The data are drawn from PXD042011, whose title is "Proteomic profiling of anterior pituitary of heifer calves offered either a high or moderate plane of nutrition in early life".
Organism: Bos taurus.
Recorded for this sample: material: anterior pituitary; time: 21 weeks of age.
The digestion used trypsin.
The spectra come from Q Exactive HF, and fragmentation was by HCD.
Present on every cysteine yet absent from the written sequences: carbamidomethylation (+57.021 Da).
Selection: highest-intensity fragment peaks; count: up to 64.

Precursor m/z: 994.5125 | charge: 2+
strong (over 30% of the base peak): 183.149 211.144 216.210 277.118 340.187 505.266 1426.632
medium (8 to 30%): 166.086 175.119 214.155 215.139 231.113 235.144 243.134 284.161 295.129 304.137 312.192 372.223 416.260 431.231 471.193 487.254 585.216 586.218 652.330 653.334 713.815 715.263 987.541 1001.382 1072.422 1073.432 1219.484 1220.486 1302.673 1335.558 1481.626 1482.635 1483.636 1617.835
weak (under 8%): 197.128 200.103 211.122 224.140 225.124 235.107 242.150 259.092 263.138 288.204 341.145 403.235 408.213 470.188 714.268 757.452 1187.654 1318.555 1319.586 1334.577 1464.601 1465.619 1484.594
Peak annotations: y1 = 175.119; a2 = 214.155; b2-H2O = 224.140; b2-NH3 = 225.124; b2 = 242.150; y2 = 288.204; y3 = 416.260; y6 = 757.452; y8 = 987.541; y10 = 1187.654; y11 = 1302.673; y14 = 1617.835
Interpretation: QLEESVDSLTEELVQLR, fairly high, 90%
Mods: none
Formula: C84H142N22O33
Calculated monoisotopic mass: 1987.0110 Da
Error: -0.3 ppm
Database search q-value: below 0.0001
Protein match: Kinesin-like protein (KIF5B, A0A3Q1MXL6)
Measured neutral mass: 1987.010 Da